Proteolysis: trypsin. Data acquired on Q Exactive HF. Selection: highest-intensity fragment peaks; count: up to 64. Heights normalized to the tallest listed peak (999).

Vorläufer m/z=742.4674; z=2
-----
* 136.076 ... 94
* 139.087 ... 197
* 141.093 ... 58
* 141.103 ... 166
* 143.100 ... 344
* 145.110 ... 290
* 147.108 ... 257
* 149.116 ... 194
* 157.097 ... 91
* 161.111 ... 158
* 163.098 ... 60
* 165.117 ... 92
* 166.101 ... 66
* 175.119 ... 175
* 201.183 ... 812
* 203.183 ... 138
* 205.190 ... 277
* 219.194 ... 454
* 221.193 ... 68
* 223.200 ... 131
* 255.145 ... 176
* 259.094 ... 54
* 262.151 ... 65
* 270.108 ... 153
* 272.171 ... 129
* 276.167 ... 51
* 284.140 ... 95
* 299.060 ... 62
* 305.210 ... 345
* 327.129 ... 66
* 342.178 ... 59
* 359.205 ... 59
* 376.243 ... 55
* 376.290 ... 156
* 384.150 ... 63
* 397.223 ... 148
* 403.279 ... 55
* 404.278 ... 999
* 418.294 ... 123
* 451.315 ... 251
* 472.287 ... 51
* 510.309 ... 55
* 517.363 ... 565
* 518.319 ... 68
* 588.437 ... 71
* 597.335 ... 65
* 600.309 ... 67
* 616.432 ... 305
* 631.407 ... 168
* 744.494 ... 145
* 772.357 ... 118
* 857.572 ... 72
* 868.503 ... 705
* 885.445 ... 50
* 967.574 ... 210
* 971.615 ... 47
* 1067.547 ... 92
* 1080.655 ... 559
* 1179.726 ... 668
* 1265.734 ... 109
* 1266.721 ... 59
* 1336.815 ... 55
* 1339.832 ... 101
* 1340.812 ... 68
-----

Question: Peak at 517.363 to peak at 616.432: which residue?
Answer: With a residue mass of 99.068, valine (V) matches the gap of 99.069.

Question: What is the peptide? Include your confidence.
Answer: [iTRAQ8plex]-VLVPWLLSPR
ID confidence: 99%

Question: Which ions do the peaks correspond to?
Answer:
m/z 175.119: y1
m/z 255.145: y2-NH3
m/z 272.171: y2
m/z 305.210: tag ion
m/z 342.178: y3-NH3
m/z 359.205: y3
m/z 376.290: a1
m/z 397.223: int PWL
m/z 404.278: b1
m/z 472.287: y4
m/z 510.309: int PWLL
m/z 517.363: b2
m/z 588.437: a3
m/z 597.335: int PWLLS
m/z 616.432: b3
m/z 868.503: y7
m/z 967.574: y8
m/z 1080.655: y9